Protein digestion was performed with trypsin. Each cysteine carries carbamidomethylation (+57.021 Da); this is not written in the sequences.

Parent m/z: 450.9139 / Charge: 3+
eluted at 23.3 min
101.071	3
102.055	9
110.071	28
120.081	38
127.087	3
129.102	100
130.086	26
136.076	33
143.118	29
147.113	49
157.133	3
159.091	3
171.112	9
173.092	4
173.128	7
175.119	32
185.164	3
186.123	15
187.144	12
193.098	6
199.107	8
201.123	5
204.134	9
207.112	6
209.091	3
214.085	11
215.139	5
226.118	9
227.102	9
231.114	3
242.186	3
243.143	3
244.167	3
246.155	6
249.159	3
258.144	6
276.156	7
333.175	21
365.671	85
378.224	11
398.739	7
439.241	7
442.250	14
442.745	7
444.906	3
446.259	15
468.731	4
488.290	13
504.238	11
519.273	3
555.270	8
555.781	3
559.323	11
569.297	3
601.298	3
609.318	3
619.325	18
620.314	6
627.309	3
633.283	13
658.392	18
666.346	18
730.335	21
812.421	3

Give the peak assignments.
129.102 [y1-H2O], 147.113 [y1], 136.076 [imm(Y)], 130.086 [y1-NH3], 333.175 [y3], 666.346 [y6], 619.325 [y11++], 446.259 [y4], 102.055 [imm(E)], 555.270 [y10++], 276.156 [y2], 258.144 [y2-H2O], 444.906 [p-H2O+++], 609.318 [y5], 242.186 [b2]

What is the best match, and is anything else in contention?
LKKDAEGYLGEK
How sure: 99%

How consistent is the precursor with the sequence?
The theoretical m/z is 450.9136, which gives an error of +0.6 ppm.